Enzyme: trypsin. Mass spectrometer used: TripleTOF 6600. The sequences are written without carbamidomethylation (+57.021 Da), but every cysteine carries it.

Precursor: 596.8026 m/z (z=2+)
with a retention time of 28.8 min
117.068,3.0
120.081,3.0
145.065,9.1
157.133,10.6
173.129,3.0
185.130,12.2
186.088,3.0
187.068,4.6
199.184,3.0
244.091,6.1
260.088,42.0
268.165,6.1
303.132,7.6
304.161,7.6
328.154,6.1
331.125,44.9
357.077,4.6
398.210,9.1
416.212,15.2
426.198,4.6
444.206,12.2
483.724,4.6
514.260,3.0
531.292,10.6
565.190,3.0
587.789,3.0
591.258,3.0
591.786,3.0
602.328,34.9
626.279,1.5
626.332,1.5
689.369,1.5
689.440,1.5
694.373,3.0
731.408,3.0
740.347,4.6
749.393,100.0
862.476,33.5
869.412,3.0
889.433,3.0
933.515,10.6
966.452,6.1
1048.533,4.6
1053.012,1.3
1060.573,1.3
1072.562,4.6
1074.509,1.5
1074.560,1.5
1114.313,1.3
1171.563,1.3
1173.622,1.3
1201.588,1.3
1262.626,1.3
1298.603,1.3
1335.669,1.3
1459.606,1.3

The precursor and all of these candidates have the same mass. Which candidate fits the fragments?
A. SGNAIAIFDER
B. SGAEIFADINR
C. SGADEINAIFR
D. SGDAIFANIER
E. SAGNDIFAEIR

The answer is D, SGDAIFANIER. Matches among the b and y ions: 4 for A, 1 for B, 3 for C, 11 for D and 0 for E.

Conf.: high
Fragment ions: {"117.068": "a2", "120.081": "imm F", "157.133": "int(AI-28)", "185.130": "int(AI)", "186.088": "int(AN)", "244.091": "int(GDA)", "260.088": "b3", "303.132": "a4", "304.161": "y2", "331.125": "b4", "416.212": "a5", "426.198": "b5-18", "444.206": "b5", "514.260": "y4-17", "531.292": "y4", "587.789": "p-18^2+", "602.328": "y5", "749.393": "y6", "862.476": "y7", "889.433": "b9", "933.515": "y8", "1048.533": "y9"}